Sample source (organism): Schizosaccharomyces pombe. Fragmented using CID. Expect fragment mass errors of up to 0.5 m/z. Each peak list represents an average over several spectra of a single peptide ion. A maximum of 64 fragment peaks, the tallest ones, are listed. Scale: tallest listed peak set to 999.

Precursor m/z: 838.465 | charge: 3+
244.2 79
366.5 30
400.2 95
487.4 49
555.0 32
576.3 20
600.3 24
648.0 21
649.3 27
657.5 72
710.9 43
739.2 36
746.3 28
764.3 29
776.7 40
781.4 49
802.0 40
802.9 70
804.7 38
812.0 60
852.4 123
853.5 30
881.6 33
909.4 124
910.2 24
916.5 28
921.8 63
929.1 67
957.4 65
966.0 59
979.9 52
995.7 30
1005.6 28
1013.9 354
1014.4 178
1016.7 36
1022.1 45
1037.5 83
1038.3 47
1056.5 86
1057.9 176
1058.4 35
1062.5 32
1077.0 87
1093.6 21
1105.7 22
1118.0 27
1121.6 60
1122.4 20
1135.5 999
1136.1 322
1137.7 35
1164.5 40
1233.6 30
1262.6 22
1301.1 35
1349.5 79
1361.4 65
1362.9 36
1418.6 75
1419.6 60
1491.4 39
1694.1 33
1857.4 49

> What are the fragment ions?
400.2 y4; 487.4 y5; 600.3 y6; 657.5 y7; 1093.6 y11; 1164.5 y12; 979.9 y21^2+; 781.4 b8; 852.4 b9; 909.4 b10; 1037.5 b12; 1349.5 b15; 710.9 b16^2+; 746.3 b17^2+; 812.0 b18^2+; 929.1 b20^2+; 957.4 b21^2+; 1013.9 b22^2+; 1057.9 b23^2+; 1135.5 b25^2+; 1077.0 b24-H2O^2+; 853.5 b9 iso1; 1038.3 b12 iso1

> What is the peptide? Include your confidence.
  IGAEAIILAGGAQAIAAMAYGISGVPK, probability 99%

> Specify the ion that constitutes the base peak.
Identity of m/z 1135.5: b25^2+ - the first 25 residues (IGAEAIILAGGAQAIAAMAYGISGV), charge 2+.